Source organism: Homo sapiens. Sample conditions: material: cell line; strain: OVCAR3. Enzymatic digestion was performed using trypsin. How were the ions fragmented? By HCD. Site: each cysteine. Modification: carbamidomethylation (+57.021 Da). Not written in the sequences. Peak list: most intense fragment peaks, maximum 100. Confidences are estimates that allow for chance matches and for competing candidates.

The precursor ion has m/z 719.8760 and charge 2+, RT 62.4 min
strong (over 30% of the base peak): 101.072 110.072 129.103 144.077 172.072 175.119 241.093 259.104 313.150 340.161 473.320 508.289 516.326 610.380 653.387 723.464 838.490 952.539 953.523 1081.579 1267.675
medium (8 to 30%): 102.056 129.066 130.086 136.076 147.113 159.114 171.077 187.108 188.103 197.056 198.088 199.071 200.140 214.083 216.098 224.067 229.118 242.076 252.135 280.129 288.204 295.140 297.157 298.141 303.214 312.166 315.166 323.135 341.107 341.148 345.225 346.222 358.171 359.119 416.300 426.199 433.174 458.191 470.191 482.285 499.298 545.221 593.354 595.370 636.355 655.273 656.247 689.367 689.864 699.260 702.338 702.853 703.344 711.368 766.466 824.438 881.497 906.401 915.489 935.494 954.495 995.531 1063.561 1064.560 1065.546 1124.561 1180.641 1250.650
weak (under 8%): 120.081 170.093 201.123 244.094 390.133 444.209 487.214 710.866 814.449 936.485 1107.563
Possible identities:
- [+43.0058]-QSVENDIHGLRK - 99%
Precursor error: +3.5 ppm
Explained intensity: 54%
Species: Homo sapiens
Observed mass: 1437.737 Da
Assignments: 147.113 y1, 303.214 y2, 416.300 y3, 473.320 y4, 610.380 y5, 723.464 y6, 838.490 y7, 952.539 y8, 1081.579 y9, 1180.641 y10, 1267.675 y11, 172.072 b1, 259.104 b2, 358.171 b3, 487.214 b4, 129.103 y1-H2O, 130.086 y1-NH3, 593.354 y5-NH3, 1063.561 y9-H2O, 1250.650 y11-NH3, 241.093 b2-H2O, 242.076 b2-NH3, 340.161 b3-H2O, 341.148 b3-NH3, 470.191 b4-NH3, 699.260 b6-NH3, 144.077 a1, 710.866 precursor-H2O++, 159.114 int. SV-CO, 187.108 int. SV, 201.123 int. VE-CO, 216.098 int. EN-CO, 229.118 int. VE, 244.094 int. EN, 341.107 int. END-H2O, 359.119 int. END, 458.191 int. VEND, 101.072 Q immonium, 102.056 E immonium, 110.072 H immonium